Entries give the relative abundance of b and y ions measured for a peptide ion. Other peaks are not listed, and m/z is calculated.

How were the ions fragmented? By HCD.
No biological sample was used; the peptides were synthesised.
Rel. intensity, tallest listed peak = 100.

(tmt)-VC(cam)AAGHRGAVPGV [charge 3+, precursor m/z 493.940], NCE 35
* 118.086 7 y1
* 175.108 3 y2
* 272.160 55 y3
* 329.239 6 b1
* 413.216 1 b6^2
* 489.269 5 b2
* 491.266 9 b7^2
* 519.777 8 b8^2
* 555.295 100 b9^2
* 560.306 6 b3
* 604.830 83 b10^2
* 631.344 4 b4
* 653.356 3 b11^2
* 681.867 26 b12^2
* 688.365 4 b5
* 825.424 2 b6
* 849.469 2 y9
* 1109.584 1 b9

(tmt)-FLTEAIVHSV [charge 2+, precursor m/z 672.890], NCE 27
* 205.118 2 y2
* 342.177 61 y3
* 377.239 2 b1
* 441.246 13 y4
* 490.323 2 b2
* 554.330 1 y5
* 570.834 100 b8^2
* 614.350 76 b9^2
* 625.367 2 y6
* 720.413 5 b4
* 791.450 14 b5
* 904.534 26 b6
* 1003.603 53 b7

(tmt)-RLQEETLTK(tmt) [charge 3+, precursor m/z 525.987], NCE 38
* 193.639 6 b1^2
* 376.276 44 y1
* 378.732 19 b4^2
* 443.253 44 b5^2
* 477.323 100 y2
* 493.777 31 b6^2
* 499.355 6 b2
* 550.319 12 b7^2
* 590.407 31 y3
* 600.843 6 b8^2
* 691.455 25 y4
* 820.498 6 y5

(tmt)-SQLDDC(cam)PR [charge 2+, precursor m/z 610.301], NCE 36
* 175.119 19 y1
* 272.172 17 y2
* 317.202 15 b1
* 432.202 100 y3
* 445.261 20 b2
* 547.229 54 y4
* 558.345 13 b3
* 662.256 6 y5
* 673.372 59 b4
* 775.340 7 y6
* 788.399 90 b5
* 903.399 10 y7
* 948.429 27 b6

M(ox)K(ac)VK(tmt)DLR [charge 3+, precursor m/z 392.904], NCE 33
* 175.119 11 y1
* 288.203 100 y2
* 318.148 5 b2
* 380.748 29 y4^2
* 387.741 1 b4^2
* 403.230 10 y3
* 417.217 2 b3
* 430.282 49 y5^2
* 445.254 3 b5^2
* 515.335 16 y6^2

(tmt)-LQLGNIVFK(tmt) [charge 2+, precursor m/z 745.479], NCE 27
* 343.254 100 b1
* 376.276 80 y1
* 471.313 78 b2
* 523.344 74 y2
* 584.397 78 b3
* 622.413 75 y3
* 641.418 20 b4
* 755.461 36 b5
* 849.540 21 y5
* 868.545 67 b6
* 906.561 92 y6
* 967.614 56 b7
* 1019.645 49 y7
* 1114.682 43 b8
* 1147.704 74 y8